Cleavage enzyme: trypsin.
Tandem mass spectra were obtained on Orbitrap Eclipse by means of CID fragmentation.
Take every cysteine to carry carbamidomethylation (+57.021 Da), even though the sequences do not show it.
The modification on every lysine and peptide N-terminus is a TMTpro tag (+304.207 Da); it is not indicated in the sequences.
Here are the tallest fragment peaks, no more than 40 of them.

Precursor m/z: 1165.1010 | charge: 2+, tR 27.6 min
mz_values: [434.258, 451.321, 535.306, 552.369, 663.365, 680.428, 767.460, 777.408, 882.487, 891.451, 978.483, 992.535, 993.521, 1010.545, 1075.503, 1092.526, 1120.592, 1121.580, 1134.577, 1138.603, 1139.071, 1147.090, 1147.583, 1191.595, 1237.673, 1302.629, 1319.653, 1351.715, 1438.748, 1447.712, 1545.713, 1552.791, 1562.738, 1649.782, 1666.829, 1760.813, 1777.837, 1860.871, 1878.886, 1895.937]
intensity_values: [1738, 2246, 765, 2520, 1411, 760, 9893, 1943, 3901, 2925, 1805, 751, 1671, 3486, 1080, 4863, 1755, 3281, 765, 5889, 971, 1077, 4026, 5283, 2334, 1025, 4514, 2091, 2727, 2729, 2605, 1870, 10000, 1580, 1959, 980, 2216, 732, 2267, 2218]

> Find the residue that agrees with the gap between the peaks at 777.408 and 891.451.
Gap of 114.043 observed, consistent with residue mass 114.043 for asparagine (N).

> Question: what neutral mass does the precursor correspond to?
2328.187 Da = 2 × (m/z − 1.00728).

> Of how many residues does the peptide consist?
A total of 15 residues.

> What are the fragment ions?
b(1) at 434.258; y(1) at 451.321; b(2) at 535.306; y(2) at 552.369; b(3) at 663.365; y(3) at 680.428; y(4) at 767.460; b(4) at 777.408; y(5) at 882.487; b(5) at 891.451; b(6) at 978.483; y(6)-H2O at 992.535; y(6)-NH3 at 993.521; y(6) at 1010.545; b(7)-NH3 at 1075.503; b(7) at 1092.526; y(7)-H2O at 1120.592; y(7)-NH3 at 1121.580; y(7) at 1138.603; b(8) at 1191.595; y(8) at 1237.673; b(9)-NH3 at 1302.629; b(9) at 1319.653; y(9) at 1351.715; y(10) at 1438.748; b(10) at 1447.712; b(11)-NH3 at 1545.713; y(11) at 1552.791; b(11) at 1562.738; b(12) at 1649.782; y(12) at 1666.829; b(13)-NH3 at 1760.813; b(13) at 1777.837; b(14)-H2O at 1860.871; b(14) at 1878.886; y(14) at 1895.937

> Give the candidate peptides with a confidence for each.
ETQNNSNVQQDSQTK - confident

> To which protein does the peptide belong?
Merozoite surface protein 2 (MSP2, P50498), residues 146 to 160; it is shared, with other genes numbering 1.